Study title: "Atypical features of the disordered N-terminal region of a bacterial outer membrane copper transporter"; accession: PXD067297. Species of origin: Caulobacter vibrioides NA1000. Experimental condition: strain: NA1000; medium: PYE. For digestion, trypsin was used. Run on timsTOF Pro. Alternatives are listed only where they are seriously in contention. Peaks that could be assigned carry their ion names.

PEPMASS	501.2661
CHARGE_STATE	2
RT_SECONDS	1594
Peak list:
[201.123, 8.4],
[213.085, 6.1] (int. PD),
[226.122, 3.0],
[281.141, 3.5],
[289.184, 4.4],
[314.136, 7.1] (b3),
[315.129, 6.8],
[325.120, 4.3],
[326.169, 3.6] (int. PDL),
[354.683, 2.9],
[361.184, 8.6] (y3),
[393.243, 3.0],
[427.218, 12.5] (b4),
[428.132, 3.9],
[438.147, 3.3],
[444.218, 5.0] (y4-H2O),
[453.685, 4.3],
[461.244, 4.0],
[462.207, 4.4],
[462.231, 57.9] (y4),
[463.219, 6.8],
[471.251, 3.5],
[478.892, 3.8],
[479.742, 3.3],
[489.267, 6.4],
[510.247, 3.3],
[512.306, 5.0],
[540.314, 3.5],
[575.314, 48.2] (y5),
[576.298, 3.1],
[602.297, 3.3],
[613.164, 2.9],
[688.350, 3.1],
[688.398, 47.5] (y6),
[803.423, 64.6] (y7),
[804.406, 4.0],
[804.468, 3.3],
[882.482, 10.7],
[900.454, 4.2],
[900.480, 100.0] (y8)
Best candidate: TPDLLTGER, 99%
PTMs: none
Calculated mass: 1000.5189 Da
Share of listed intensity explained: 74%
Bond coverage: 6 of 8
Protein: Threonine--tRNA ligase (thrS, B8GZS7)
Protein positions: 52-60
Species: Caulobacter vibrioides
Measured neutral mass: 1000.518 Da
Order not shown by the fragments: G7-R9